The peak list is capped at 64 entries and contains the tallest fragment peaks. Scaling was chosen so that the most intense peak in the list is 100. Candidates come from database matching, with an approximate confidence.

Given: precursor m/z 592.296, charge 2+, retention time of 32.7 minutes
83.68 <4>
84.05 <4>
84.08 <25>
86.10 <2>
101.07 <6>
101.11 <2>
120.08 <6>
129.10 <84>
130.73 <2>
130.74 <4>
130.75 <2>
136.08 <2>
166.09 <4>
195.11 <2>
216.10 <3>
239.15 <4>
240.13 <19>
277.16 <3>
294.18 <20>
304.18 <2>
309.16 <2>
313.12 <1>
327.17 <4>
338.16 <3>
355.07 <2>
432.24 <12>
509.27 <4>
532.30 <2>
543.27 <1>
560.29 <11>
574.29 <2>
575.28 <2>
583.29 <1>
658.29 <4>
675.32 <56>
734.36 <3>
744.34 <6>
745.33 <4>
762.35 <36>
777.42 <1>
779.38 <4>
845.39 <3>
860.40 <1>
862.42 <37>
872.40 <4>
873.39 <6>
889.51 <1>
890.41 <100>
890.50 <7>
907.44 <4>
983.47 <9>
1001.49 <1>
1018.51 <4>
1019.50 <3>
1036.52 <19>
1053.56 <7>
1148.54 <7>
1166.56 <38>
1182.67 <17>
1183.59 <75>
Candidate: RFQQDSQKF 0.99
Elemental formula: C52H78N16O16; Share of listed intensity explained: 63%; Backbone bonds with an ion: 7 of 8; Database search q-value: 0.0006; Taxon: Homo sapiens; Residues the ladder does not order: R1-F2
Fragment matches:
ion	m/z
b7	890.41
precursor	1183.59
b5	675.32
a7	862.42
b6	762.35
Imm-K-17	84.08
y2	294.18
b3	432.24
b4	560.29
b7-17	873.39
Imm-F	120.08
b6-18	744.34
Imm-Q	101.07
b5-17	658.29
Imm-Q-17	84.05
b7-18	872.40
b6-17	745.33
b8	1018.51
y4	509.27
y1	166.09
a6	734.36
y2-17	277.16
internal SQ	216.10
b5^2+	338.16
a4	532.30
b2	304.18
Imm-K	101.11
b8-17	1001.49
precursor-18^2+	583.29
b4-17	543.27

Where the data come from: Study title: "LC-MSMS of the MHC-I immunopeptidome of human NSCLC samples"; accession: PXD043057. The analysed material came from Homo sapiens. Sample details: material: lung tumor tissue; clinical group: non-small cell lung carcinoma; extract: MHC class I immunoprecipitation (W6/32), eluted peptides. Digestion enzyme: none used. The spectra were recorded on orbitrap.